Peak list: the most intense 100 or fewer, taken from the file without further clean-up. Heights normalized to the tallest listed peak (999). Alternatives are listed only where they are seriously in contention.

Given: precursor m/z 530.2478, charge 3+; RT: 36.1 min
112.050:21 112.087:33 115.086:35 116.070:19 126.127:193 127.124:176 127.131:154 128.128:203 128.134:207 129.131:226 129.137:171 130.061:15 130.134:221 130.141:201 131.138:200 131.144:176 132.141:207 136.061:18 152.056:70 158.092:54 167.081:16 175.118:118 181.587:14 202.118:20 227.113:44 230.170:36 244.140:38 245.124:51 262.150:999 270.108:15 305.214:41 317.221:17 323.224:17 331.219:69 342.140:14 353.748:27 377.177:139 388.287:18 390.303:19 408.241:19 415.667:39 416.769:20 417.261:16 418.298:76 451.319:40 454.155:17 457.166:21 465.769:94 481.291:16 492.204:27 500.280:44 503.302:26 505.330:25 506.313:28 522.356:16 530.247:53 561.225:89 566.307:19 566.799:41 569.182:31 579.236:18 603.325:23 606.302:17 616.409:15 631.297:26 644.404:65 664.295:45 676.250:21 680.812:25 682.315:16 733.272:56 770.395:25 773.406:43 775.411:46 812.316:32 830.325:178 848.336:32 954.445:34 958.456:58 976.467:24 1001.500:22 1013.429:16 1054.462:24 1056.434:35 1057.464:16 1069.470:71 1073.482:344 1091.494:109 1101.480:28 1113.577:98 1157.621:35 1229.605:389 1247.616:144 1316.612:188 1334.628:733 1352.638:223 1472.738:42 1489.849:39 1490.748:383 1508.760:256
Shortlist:
- [TMTpro]-ISRPGDS[Phospho]DDSR [0.99]
Elemental formula: C54[13C]7H103N18[15N]2O27P
Theoretical neutral mass: 1587.7215 Da
Explained intensity: 56%
Bonds covered: 8 of 10
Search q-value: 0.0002
Protein match: Heterogeneous nuclear ribonucleoprotein L (Hnrnpl, Q8R081)
Species: Mus musculus
Order not fixed by the main ion series: P4-D6
Peaks accounted for:
m/z 112.087: imm R-NH3
m/z 126.127: reporter
m/z 127.124: reporter
m/z 127.131: reporter
m/z 128.128: reporter
m/z 128.134: reporter
m/z 129.131: reporter
m/z 129.137: reporter
m/z 130.134: reporter
m/z 130.141: reporter
m/z 131.138: reporter
m/z 131.144: reporter
m/z 132.141: reporter
m/z 158.092: y1-NH3
m/z 175.118: y1
m/z 244.140: y2-H2O
m/z 245.124: y2-NH3
m/z 262.150: y2
m/z 270.108: int PGD
m/z 305.214: tag ion
m/z 331.219: b3++
m/z 377.177: y3
m/z 390.303: a1
m/z 415.667: y8-H3PO4++
m/z 418.298: b1
m/z 465.769: b6++
m/z 492.204: y4
m/z 500.280: b7-H3PO4++
m/z 505.330: b2
m/z 530.247: precursor+++
m/z 561.225: y5-H3PO4
m/z 644.404: b3-NH3
m/z 664.295: b9++
m/z 676.250: y6-H3PO4
m/z 733.272: y7-H3PO4
m/z 830.325: y8-H3PO4
m/z 1229.605: b9-H3PO4

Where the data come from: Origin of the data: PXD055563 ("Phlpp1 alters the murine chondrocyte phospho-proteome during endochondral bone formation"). Material from Mus musculus was analysed. The digestion used trypsin. Analysis was carried out on Orbitrap Fusion Lumos.